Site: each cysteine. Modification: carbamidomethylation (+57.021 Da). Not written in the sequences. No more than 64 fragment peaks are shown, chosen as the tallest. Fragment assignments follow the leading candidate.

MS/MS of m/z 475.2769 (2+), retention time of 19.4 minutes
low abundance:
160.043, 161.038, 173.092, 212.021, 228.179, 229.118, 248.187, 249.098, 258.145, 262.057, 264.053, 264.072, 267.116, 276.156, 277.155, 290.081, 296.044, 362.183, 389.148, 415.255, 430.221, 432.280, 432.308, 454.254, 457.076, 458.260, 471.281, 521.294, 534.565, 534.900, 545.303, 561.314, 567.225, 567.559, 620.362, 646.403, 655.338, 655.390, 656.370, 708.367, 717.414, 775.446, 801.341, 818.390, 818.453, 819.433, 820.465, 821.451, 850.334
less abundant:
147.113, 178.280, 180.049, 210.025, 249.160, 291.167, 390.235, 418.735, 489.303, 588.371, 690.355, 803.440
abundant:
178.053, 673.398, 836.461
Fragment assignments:
y1+ 147.113
y2+ 276.156
y6+ 673.398
y7+ 836.461
y7++ 418.735
b2+ 277.155
b5+ 561.314
b7+ 803.440
y2-H2O+ 258.145
y6-H2O+ 655.390
y6-NH3+ 656.370
y7-H2O+ 818.453
y7-NH3+ 819.433
a2+ 249.160
a7+ 775.446
First choice: IYGRALEK, probability 95%
Mods: none
Elemental formula: C43H72N12O12
Calculated mass: 948.5393 Da
Mass error: -0.0 ppm
Intensity explained: 41%
Bond coverage: 5 of 7
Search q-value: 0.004
Source protein: Mitochondrial import inner membrane translocase subunit Tim21 (TIMM21, Q9BVV7)
Taxon: Homo sapiens
Residues whose order the peaks leave open: G3-A5

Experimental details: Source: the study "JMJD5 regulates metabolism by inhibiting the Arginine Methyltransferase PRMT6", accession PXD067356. The study covers Homo sapiens and Mus musculus. Sample details: genotype: JMJD5 wild type. The enzyme used for digestion was trypsin. Fragment spectra were generated by HCD and measured on Orbitrap Fusion Lumos.